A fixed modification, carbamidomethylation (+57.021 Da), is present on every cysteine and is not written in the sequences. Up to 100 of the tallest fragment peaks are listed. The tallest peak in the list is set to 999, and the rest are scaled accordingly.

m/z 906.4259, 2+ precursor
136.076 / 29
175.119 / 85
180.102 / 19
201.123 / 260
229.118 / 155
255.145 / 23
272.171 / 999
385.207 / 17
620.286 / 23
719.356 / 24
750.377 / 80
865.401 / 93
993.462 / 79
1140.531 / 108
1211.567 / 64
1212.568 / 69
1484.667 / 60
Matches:
1) DIVGSEAFQDYVTDPR 99%
Modifications: none; Monoisotopic mass: 1810.8374 Da; Precursor mass error: -0.1 ppm; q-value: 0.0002; Protein: Ryanodine receptor 1 (Ryr1, E9PZQ0); Position in protein: 4073-4088; Species: Mus musculus; Order not shown by the fragments: D1-I2, S5-E6, Y11-D14
Marked peaks: 136.076 imm Y, 175.119 y1, 201.123 a2, 229.118 b2, 255.145 y2-NH3, 272.171 y2, 385.207 b4, 750.377 y6, 865.401 y7, 993.462 y8, 1140.531 y9, 1211.567 y10, 1212.568 y10 13C, 1484.667 y13

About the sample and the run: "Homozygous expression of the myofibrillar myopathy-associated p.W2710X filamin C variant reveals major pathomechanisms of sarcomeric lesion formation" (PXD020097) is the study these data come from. The origin of the sample is Mus musculus. Experimental condition: material: soleus muscle fiber sarcoplasm, laser-microdissected; extract: tryptic digest. Protein digestion was performed with trypsin. MS used: Q Exactive.